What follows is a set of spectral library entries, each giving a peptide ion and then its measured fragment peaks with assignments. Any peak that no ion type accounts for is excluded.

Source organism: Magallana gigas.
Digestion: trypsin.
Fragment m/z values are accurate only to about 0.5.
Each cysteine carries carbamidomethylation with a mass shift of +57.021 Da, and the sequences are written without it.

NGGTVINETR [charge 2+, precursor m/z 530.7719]
312.20 2 b4-H2O
330.30 4 b4
411.33 5 b5-H2O
429.37 3 b5
519.23 15 y4
521.78 100 precursor-H2O(2+)
632.37 18 y5
633.44 2 y5 13C
731.45 12 y6
732.40 2 y6 13C
832.48 3 y7
Confidence: 0.99

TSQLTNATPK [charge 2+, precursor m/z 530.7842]
189.14 3 b2
244.26 13 y2
317.28 5 b3
345.36 13 y3
402.37 4 a4
427.92 21 y8-H2O(2+)
430.32 10 b4
436.85 30 y8(2+)
512.36 38 y5-H2O
521.92 100 precursor-H2O(2+)
631.38 26 y6
632.40 3 y6 13C
698.30 4 b7-H2O
699.36 4 b7-NH3
716.41 8 b7
744.47 25 y7
745.48 4 y7 13C
799.45 4 b8-H2O
817.43 10 b8
872.50 12 y8
Confidence: 0.99

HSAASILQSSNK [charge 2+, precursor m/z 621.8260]
225.14 33 b2
435.26 33 y4
549.32 30 b6-H2O
563.41 29 y5
567.38 32 b6
676.45 35 y6
808.40 35 b8
876.36 47 y8
947.48 43 y9
1018.52 100 y10
1019.50 35 y10 13C
1105.52 61 y11
1106.59 31 y11 13C
Confidence: 0.99

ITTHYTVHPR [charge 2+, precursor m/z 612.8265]
272.27 3 y2
409.34 3 y3
455.44 6 y7(2+)
505.93 8 y8(2+)
603.56 100 precursor-H2O(2+)
772.48 7 y6
773.48 3 y6 13C
953.52 2 b8
Confidence: 0.99

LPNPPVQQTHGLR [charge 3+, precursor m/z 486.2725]
175.15 10 y1
448.76 100 y12(3+)
479.75 50 b9-H2O(2+) or b9-NH3(2+)
518.45 15 y9(2+)
566.99 92 y10(2+)
623.97 42 y11(2+)
672.49 14 y12(2+)
Confidence: 0.99